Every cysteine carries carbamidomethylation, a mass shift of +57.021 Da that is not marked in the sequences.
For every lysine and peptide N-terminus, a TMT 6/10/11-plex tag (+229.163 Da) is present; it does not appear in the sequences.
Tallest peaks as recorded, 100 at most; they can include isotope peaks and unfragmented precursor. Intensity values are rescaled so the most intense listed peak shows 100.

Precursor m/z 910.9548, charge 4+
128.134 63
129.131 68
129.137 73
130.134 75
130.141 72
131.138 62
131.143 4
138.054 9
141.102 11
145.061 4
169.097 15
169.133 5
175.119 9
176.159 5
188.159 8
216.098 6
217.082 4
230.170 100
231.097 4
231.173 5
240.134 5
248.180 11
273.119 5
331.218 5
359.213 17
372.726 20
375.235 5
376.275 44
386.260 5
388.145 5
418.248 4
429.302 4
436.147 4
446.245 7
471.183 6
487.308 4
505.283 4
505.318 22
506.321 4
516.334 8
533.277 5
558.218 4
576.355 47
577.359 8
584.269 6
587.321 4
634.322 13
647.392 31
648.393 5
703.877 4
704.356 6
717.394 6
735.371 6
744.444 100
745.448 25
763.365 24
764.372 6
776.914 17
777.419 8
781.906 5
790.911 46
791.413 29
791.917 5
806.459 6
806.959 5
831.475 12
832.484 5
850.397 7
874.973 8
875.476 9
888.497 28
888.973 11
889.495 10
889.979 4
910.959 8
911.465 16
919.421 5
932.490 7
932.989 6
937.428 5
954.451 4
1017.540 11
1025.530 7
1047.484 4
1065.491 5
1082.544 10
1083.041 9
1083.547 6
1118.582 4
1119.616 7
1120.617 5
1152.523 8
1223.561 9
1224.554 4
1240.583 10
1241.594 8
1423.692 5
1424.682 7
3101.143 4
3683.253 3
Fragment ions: y1 = 376.275, y2 = 505.318, y3 = 576.355, y4 = 647.392, y5 = 744.444, y5²⁺ = 372.726, y6 = 831.475, y7 = 888.497, y8 = 1017.540, y9 = 1118.582, b1 = 359.213, b2 = 446.245, b3 = 533.277, b4 = 634.322, b5 = 763.365, b6 = 850.397, b7 = 937.428, b8 = 1065.491, b9 = 1152.523, b10 = 1223.561, b11²⁺ = 790.911, b13²⁺ = 888.973, b14²⁺ = 932.490, b17²⁺ = 1082.544, y2-H2O = 487.308, b7-H2O = 919.421, b8-H2O = 1047.484, b11-H2O²⁺ = 781.906, a1 = 331.218, a2 = 418.248, a3 = 505.283, a5 = 735.371, p⁴⁺ = 910.959, int PA-CO = 141.102, int SG = 145.061, int PA = 169.097, int SQ = 216.098, int ES = 217.082, int TE = 231.097, int PAA = 240.134, int SGQ = 273.119, int SGQD = 388.145, int AK = 429.302, int SAK = 516.334, int PVSGQD = 584.269, intact tag = 230.170, reporter = 128.134, reporter = 129.131, reporter = 129.137, reporter = 130.134, reporter = 130.141, reporter = 131.138, reporter = 131.143, intact tag+i = 231.173, y2+i = 506.321, y3+i = 577.359, y4+i = 648.393, y5+i = 745.448, b5+i = 764.372, b11²⁺+i = 791.413, b11²⁺+2i = 791.917, y6+i = 832.484, y7+i = 889.495, b14²⁺+i = 932.989, b17²⁺+i = 1083.041, b17²⁺+2i = 1083.547, b10+i = 1224.554
First choice: ESSTESSQSAKPVSGQDTSGNTEGSPAAEK (99%)
Modified residues: only the fixed ones; Elemental formula: C140[13C]12H249N38[15N]3O61; Calculated monoisotopic mass: 3639.7956 Da; Cleavages seen: 23 of 29; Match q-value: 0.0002; Measured neutral mass: 3639.790 Da; Stretches of unproven order: P12-V13, G15-D17, T18-N21

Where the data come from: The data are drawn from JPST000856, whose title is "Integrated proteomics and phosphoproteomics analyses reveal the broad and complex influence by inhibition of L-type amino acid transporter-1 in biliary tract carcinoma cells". The origin of the sample is Homo sapiens. Experimental condition: strain: KKU-213; material: biliary tract cancer cells; extract: whole proteome. Peptides were produced with trypsin as the protease. Mass spectrometer: Q Exactive.